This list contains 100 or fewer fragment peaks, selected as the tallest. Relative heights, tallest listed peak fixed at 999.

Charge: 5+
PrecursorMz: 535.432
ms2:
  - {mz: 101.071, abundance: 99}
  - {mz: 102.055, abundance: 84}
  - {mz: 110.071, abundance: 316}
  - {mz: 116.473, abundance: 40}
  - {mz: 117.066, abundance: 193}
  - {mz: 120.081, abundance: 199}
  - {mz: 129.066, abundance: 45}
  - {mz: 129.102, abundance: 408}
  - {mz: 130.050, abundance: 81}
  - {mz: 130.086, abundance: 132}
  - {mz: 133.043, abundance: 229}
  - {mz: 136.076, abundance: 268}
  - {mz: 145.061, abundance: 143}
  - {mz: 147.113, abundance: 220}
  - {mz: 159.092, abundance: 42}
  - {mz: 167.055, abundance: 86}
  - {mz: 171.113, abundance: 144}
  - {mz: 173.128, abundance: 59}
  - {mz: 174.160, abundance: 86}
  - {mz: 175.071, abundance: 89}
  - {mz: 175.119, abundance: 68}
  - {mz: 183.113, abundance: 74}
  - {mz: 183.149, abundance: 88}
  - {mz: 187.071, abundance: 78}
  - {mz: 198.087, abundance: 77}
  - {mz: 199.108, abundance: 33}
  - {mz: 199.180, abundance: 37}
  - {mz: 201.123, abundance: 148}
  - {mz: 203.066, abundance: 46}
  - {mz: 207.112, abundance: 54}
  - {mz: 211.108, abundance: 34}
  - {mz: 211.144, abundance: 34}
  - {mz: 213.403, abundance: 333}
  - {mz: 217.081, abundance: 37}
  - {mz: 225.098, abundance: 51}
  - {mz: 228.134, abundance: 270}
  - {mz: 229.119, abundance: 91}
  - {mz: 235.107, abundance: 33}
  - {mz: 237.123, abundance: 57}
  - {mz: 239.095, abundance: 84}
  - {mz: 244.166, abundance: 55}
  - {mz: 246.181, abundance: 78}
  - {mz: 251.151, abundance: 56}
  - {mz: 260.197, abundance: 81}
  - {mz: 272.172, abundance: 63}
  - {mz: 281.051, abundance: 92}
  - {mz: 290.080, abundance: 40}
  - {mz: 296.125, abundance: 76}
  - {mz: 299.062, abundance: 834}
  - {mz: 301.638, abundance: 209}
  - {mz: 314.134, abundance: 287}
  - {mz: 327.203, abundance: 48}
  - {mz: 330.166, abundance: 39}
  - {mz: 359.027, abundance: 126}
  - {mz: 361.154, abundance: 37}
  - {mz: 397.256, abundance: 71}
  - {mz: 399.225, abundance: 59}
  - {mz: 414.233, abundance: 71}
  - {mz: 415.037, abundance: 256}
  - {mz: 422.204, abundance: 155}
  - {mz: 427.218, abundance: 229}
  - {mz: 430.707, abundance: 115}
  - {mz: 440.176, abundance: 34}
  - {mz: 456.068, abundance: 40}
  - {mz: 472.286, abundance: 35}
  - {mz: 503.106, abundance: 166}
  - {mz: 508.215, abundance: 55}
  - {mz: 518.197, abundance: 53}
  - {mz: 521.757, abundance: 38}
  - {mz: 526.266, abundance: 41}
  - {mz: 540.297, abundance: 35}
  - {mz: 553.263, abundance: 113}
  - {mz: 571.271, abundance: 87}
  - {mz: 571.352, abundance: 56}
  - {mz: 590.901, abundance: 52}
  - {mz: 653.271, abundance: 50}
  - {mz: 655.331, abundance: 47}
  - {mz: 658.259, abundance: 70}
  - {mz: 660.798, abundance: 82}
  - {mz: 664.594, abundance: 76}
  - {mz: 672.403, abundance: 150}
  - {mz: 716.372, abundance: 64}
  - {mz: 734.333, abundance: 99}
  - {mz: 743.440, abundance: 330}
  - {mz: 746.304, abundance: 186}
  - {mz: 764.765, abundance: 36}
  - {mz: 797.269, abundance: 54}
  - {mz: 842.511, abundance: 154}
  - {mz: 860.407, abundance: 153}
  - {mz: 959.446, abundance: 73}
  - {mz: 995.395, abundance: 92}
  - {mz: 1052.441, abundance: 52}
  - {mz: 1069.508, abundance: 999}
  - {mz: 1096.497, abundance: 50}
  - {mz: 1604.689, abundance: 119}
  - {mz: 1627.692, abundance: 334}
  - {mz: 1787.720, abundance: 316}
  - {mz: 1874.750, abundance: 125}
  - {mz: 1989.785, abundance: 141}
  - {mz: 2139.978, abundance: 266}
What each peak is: 102.055 [imm(E)], 110.071 [imm(H)], 117.066 [a2], 120.081 [imm(F)], 129.102 [y1-18], 130.086 [y1-17], 133.043 [imm(C(cam))], 145.061 [b2], 147.113 [y1], 260.197 [y2], 296.125 [internal-PTD-18], 314.134 [internal-PTD], 330.166 [internal-TDL], 397.256 [y3], 427.218 [internal-PTDL], 440.176 [b5-18], 553.263 [b6-18], 571.271 [b6], 655.331 [internal-PTDLLD], 660.798 [y10^2], 734.333 [y11^2], 959.446 [y7], 995.395 [y15^2], 1096.497 [y8], 1627.692 [y12], 1787.720 [y13], 1989.785 [y15]
Leading candidate: GSPTDLLDSC(cam)C(cam)FSHHC(cam)C(cam)IEHLK, 0.99
PTMs: carbamidomethylation on C10, carbamidomethylation on C11, carbamidomethylation on C16 and carbamidomethylation on C17; Elemental formula: C110H169N33O37S4; Cleavages seen: 12 of 21

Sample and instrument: Organism: Xenopus laevis. Conditions of this sample: material: calvaria bone (frontoparietal); time: stage NF60 (metamorphic tadpole). The digestion used trypsin. MS/MS acquired on Q Exactive HF-X. Multiply charged fragments may be listed at their singly charged m/z, since the data were charge-deconvoluted.